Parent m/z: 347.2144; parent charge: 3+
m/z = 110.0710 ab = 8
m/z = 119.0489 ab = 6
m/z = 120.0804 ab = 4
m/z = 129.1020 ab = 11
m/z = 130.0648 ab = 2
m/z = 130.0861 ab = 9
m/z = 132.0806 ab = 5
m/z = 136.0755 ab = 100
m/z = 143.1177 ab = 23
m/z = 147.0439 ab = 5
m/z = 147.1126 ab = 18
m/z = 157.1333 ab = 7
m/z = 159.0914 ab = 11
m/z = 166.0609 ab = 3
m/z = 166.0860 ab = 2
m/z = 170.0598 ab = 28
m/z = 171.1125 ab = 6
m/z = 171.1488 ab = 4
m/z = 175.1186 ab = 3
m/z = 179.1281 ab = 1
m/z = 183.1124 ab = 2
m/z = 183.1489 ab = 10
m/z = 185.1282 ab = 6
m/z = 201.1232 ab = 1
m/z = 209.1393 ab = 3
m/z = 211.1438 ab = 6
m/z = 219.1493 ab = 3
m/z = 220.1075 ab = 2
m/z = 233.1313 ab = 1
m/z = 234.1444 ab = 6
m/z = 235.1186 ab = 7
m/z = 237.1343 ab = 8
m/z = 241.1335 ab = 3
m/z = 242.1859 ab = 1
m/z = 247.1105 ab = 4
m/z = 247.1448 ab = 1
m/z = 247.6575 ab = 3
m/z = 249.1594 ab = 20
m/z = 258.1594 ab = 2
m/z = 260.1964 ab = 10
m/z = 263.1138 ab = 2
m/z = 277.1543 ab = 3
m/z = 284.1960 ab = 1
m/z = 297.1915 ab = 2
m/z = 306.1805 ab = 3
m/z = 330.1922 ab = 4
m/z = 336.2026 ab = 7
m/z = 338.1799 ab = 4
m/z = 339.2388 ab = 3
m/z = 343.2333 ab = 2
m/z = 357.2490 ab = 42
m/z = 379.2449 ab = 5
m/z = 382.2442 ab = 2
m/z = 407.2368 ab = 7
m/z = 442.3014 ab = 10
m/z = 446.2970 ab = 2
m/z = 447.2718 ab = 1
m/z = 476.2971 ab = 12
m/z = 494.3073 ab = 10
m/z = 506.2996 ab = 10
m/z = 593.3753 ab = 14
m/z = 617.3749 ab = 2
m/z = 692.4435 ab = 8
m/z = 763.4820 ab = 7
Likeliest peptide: YLAVVHPIK
Estimated probability: 99%
PTMs: none
Theoretical neutral mass: 1038.6226 Da
Error: -1.2 ppm
Intensity explained: 73%
Backbone bonds with an ion: 7 of 8
Order not fixed by the main ion series: Y1-L2
Peak assignments: 110.0710 imm. H, 129.1020 y1-18, 130.0861 y1-17, 136.0755 imm. Y, 143.1177 int AV-28, 147.1126 y1, 157.1333 int LA-28, 171.1125 int AV, 179.1281 y3^2, 183.1489 int PI-28, 185.1282 int LA, 209.1393 int VH-28, 211.1438 int PI, 235.1186 int HP, 237.1343 int VH, 242.1859 y2-18, 247.6575 y4^2, 249.1594 a2, 260.1964 y2, 277.1543 b2, 284.1960 int LAV, 297.1915 y5^2, 336.2026 int VVH, 339.2388 y3-18, 357.2490 y3, 382.2442 y7^2, 407.2368 int AVVH, 447.2718 int VHPI, 476.2971 y4-18, 494.3073 y4, 593.3753 y5, 692.4435 y6, 763.4820 y7

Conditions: Sample organism: Homo sapiens. Sample details: clinical group: histologically normal; time: adult; material: frontal cortex; extract: basic reversed-phase peptide fractionation; method: basic reversed-phase fractionation, LTQ Orbitrap Elite; fraction: 18. Proteins were digested with trypsin. The experiment used HCD for fragmentation.